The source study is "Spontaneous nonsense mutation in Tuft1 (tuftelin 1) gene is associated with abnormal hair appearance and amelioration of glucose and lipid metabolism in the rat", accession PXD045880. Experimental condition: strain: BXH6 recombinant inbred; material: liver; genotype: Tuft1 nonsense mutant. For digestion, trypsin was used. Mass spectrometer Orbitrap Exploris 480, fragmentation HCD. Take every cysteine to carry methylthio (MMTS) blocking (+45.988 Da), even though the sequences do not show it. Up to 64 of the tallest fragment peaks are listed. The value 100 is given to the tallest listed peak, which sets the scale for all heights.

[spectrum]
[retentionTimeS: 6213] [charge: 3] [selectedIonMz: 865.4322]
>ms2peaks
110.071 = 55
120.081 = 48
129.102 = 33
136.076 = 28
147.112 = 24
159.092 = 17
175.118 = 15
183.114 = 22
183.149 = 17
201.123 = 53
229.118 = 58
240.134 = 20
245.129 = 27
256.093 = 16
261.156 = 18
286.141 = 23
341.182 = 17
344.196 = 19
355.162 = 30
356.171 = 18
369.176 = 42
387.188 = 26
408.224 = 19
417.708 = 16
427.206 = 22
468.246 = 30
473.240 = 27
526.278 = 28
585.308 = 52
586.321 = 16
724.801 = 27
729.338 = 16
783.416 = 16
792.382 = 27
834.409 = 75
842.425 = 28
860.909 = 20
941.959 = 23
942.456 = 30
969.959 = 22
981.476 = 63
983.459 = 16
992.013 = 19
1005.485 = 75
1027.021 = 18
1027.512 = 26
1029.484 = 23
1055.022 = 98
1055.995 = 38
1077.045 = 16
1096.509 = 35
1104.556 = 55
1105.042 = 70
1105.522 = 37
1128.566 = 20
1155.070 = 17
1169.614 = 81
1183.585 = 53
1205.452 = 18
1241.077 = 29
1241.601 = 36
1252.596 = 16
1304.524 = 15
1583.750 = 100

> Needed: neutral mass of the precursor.
(m/z − 1.00728) × 3 = 2593.275 Da.

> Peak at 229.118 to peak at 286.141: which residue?
The difference is 57.023, which corresponds to glycine (G), residue mass 57.021.

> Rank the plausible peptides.
  LDGTVVAAFHPSFGVDFPNSQFNK (0.99)

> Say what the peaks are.
Imm-H (110.071) | Imm-F (120.081) | y1-H2O+ (129.102) | y1+ (147.112) | a2+ (201.123) | b2+ (229.118) | int FP (245.129) | y2+ (261.156) | b3+ (286.141) | int AFH (356.171) | b4+ (387.188) | y3+ (408.224) | y7++ (417.708) | int AAFH (427.206) | b5-H2O+ (468.246) | y14++ (792.382) | y7+ (834.409) | y15++ (860.909) | y17++ (969.959) | y8+ (981.476) | y18++ (1005.485) | y19++ (1055.022) | y9+ (1096.509) | y20++ (1104.556) | y21++ (1155.070) | y22++ (1183.585) | y11+ (1252.596) | y14+ (1583.750)

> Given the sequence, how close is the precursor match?
The mass error is +5.6 ppm, as the calculated m/z is 865.4273.